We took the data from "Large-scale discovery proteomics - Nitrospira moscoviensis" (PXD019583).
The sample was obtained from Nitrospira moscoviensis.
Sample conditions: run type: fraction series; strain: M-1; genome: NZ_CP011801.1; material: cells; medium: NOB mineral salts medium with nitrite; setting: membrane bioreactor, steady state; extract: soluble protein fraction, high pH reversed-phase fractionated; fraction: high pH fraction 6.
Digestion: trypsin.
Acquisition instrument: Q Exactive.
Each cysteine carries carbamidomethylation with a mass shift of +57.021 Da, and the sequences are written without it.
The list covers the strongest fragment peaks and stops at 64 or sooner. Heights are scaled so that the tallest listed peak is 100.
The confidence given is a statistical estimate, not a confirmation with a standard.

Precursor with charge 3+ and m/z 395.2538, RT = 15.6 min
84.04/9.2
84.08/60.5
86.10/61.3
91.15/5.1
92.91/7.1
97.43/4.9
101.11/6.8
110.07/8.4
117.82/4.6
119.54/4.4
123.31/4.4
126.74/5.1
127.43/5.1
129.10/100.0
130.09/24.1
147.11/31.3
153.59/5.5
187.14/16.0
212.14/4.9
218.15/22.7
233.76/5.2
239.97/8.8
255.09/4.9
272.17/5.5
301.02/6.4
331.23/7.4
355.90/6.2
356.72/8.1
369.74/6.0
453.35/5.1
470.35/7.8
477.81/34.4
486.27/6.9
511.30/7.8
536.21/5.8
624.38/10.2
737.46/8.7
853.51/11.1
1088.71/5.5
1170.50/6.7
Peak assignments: 147.11 [y1 +K]; 218.15 [y2 +A]; 331.23 [y3 +L]; 477.81 [y9^2+]; 853.51 [b8]; 129.10 [y1-18]; 130.09 [y1-17]; 212.14 [b2-18]; 84.08 [imm K-17]; 86.10 [imm L/I]; 101.11 [imm K]
Proposed peptides:
1) TKGRPTVLLAK, probability 90%
Mods: none
Precursor mass error: -4.4 ppm
Bonds covered: 4 of 10
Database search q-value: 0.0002
Organism: Nitrospira moscoviensis
Residues whose order the peaks leave open: T1-K2, G3-L8